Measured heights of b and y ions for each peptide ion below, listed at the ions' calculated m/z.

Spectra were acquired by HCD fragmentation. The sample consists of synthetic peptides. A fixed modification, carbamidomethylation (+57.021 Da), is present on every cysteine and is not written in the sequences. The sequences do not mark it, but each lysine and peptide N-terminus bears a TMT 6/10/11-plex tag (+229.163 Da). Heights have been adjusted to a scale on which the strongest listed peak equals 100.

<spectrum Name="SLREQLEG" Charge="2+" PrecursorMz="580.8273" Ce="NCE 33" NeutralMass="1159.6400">
<masses>205.082 317.202 318.166 358.219 422.248 430.286 478.790 543.311 586.387 715.430 731.368 843.489 844.452 956.573</masses>
<heights>6 5 4 22 21 9 20 100 3 6 3 2 6 3</heights>
<ion>"y2" "b1" "y3" "b4(2+)" "b5(2+)" "b2" "b6(2+)" "b7(2+)" "b3" "b4" "y6" "b5" "y7" "b6"</ion>
</spectrum>

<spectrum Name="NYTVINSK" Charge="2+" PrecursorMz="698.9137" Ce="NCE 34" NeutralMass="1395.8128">
<masses>344.213 376.276 463.308 507.276 577.351 608.324 707.393 789.503 820.477 890.551 934.520 1021.552 1053.614</masses>
<heights>100 41 44 52 76 63 64 27 32 31 13 6 21</heights>
<ion>"b1" "y1" "y2" "b2" "y3" "b3" "b4" "y5" "b5" "y6" "b6" "b7" "y7"</ion>
</spectrum>

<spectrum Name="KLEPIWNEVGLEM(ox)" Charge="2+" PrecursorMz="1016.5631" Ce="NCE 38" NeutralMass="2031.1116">
<masses>166.053 295.096 408.180 465.201 564.270 587.428 613.389 670.411 700.512 734.932 784.466 812.977 829.555 869.519 926.608 1039.692 1225.771 1339.814 1468.856 1567.925 1624.946</masses>
<heights>67 35 7 7 3 62 48 100 32 100 8 19 90 2 16 40 9 9 10 2 2</heights>
<ion>"y1" "y2" "y3" "y4" "y5" "b1" "b6(2+)" "b7(2+)" "b2" "b8(2+)" "b9(2+)" "b10(2+)" "b3" "b11(2+)" "b4" "b5" "b6" "b7" "b8" "b9" "b10"</ion>
</spectrum>

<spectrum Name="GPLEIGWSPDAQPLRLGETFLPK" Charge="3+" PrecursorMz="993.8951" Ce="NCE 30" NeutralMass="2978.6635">
<masses>287.192 376.276 473.328 497.328 586.413 626.371 733.481 739.455 750.461 796.477 814.490 834.529 850.009 924.004 956.049 963.571 980.546 982.556 999.565 1020.593 1069.588 1073.578 1092.604 1121.115 1133.677 1177.657 1197.636 1242.178 1254.178 1281.668 1347.247 1352.705 1480.763 1499.915</masses>
<heights>7 8 42 4 4 18 3 12 7 7 2 7 100 6 9 2 3 11 13 4 11 13 6 25 4 20 11 4 30 40 8 3 5 3</heights>
<ion>"b1" "y1" "y2" "b3" "y3" "b4" "y4" "b5" "y11(2+)" "b6" "y12(2+)" "y5" "y13(2+)" "b15(2+)" "y15(2+)" "y6" "b16(2+)" "b7" "y16(2+)" "y7" "b8" "b18(2+)" "y17(2+)" "y18(2+)" "y8" "y19(2+)" "b20(2+)" "y20(2+)" "b21(2+)" "b10" "y22(2+)" "b11" "b12" "y11"</ion>
</spectrum>

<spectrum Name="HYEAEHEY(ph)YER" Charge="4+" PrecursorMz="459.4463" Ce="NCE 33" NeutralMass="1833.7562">
<masses>175.119 184.118 265.650 304.162 330.171 332.829 365.690 367.229 375.844 430.211 456.853 467.225 488.682 490.185 498.740 530.292 563.262 588.721 653.243 659.335 684.777 710.255 730.372 734.774 839.297 859.415 976.356</masses>
<heights>30 23 7 11 20 10 11 100 6 9 12 23 41 5 14 11 4 41 18 5 9 29 7 11 23 18 4</heights>
<ion>"y1" "b1(2+)" "b2(2+)" "y2" "b3(2+)" "b6(3+)" "b4(2+)" "b1" "b7(3+)" "b5(2+)" "b8(3+)" "y3" "y6(2+)" "y10(3+)" "b6(2+)" "b2" "b7(2+)" "y8(2+)" "y9(2+)" "b3" "b8(2+)" "y4" "b4" "y10(2+)" "y5" "b5" "y6"</ion>
</spectrum>

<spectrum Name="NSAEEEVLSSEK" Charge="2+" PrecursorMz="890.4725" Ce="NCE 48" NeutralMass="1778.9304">
<masses>344.213 376.276 431.245 502.282 505.318 592.350 631.325 679.382 760.367 792.466 889.410 988.478</masses>
<heights>100 52 92 60 13 17 73 25 83 12 92 16</heights>
<ion>"b1" "y1" "b2" "b3" "y2" "y3" "b4" "y4" "b5" "y5" "b6" "b7"</ion>
</spectrum>

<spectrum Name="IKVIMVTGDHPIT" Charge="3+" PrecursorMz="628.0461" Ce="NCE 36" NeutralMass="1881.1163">
<masses>233.150 330.202 343.254 350.760 400.294 456.836 467.261 522.356 571.890 622.414 650.925 700.512 708.438 740.357 776.968 799.581 912.665 1043.705 1142.774 1415.870</masses>
<heights>3 16 8 2 7 14 1 17 17 8 5 1 100 1 15 2 3 2 2 7</heights>
<ion>"y2" "y3" "b1" "b2(2+)" "b3(2+)" "b4(2+)" "y4" "b5(2+)" "b6(2+)" "b7(2+)" "b8(2+)" "b2" "b9(2+)" "y7" "b10(2+)" "b3" "b4" "b5" "b6" "b9"</ion>
</spectrum>

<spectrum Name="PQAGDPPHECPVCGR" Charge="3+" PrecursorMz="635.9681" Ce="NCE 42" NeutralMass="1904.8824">
<masses>175.119 232.140 392.171 455.282 491.239 507.716 515.269 526.319 556.242 579.791 583.340 588.292 604.769 659.806 698.367 748.323 795.420 877.365 1014.424 1111.477 1208.530</masses>
<heights>7 4 6 20 2 25 2 8 12 1 10 28 12 1 100 29 6 26 11 6 4</heights>
<ion>"y1" "y2" "y3" "b2" "y4" "y8(2+)" "b8(2+)" "b3" "y9(2+)" "b9(2+)" "b4" "y5" "y10(2+)" "b10(2+)" "b5" "y6" "b6" "y7" "y8" "y9" "y10"</ion>
</spectrum>